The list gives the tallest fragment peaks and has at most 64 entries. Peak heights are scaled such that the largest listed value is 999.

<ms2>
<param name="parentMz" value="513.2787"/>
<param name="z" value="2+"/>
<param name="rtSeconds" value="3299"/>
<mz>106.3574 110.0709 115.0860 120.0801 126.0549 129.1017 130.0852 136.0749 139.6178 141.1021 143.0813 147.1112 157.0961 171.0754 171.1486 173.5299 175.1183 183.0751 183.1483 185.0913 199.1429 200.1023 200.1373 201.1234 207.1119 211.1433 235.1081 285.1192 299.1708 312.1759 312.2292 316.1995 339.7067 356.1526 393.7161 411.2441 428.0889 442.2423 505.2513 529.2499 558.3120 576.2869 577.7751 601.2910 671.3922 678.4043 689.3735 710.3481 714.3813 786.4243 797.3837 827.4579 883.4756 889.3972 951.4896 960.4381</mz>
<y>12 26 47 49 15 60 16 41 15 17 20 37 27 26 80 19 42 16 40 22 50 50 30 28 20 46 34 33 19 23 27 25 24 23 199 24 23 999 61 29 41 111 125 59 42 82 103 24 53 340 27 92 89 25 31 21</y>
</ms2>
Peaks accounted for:
y1 +R 175.1183
y4 +GWS 505.2513
y5 +A 576.2869
y6 +L 689.3735
y7 +P 786.4243
y7^2 393.7161
y8 +P 883.4756
y8^2 442.2423
b2 +AA 143.0813
a2 115.0860
int. PL-CO 183.1483
int. PL 211.1433
Putative IDs:
* AAPPLAGWSR - confident
PTMs: none; Elemental formula: C47H72N14O12; Monoisotopic mass: 1024.5454 Da; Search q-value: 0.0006; Species: Homo sapiens; Measured neutral mass: 1024.543 Da; Termini: one end was not made by the enzyme; Residues whose order the peaks leave open: G7-S9

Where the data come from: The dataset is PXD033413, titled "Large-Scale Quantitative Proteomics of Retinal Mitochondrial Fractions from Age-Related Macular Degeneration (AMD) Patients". Organism of origin: Homo sapiens. Experimental condition: material: retinal pigment epithelium, organelle-enriched fraction; clinical group: early AMD (Minnesota Grading System stage 2). The proteins underwent trypsin digestion. These spectra were measured on Orbitrap Fusion Lumos.